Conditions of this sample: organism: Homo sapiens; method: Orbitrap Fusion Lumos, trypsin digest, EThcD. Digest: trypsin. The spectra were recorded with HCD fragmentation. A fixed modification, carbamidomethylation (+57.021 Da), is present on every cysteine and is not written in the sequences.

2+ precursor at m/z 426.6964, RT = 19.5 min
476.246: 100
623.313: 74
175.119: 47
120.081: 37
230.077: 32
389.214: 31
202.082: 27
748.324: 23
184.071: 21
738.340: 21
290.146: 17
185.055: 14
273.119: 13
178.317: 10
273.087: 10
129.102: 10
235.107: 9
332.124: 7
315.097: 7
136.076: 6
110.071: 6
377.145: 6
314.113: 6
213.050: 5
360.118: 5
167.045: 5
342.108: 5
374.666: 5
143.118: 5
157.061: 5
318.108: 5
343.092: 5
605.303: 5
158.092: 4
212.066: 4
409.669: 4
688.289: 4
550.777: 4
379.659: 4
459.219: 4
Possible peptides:
1. NDFSVDR	99%
Modified residues: none
Formula: C35H53N11O14
Theoretical neutral mass: 851.3773 Da
Mass error: +1.1 ppm
Bond coverage: 6 of 6
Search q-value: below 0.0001
Fragment annotation: 120.081 = Imm-F, 158.092 = y1-NH3+, 175.119 = y1+, 202.082 = a2+, 212.066 = b2-H2O+, 213.050 = b2-NH3+, 230.077 = b2+, 235.107 = int(FS), 273.119 = y2-NH3+, 290.146 = y2+, 360.118 = b3-NH3+, 377.145 = b3+, 389.214 = y3+, 459.219 = y4-NH3+, 476.246 = y4+, 605.303 = y5-H2O+, 623.313 = y5+, 738.340 = y6+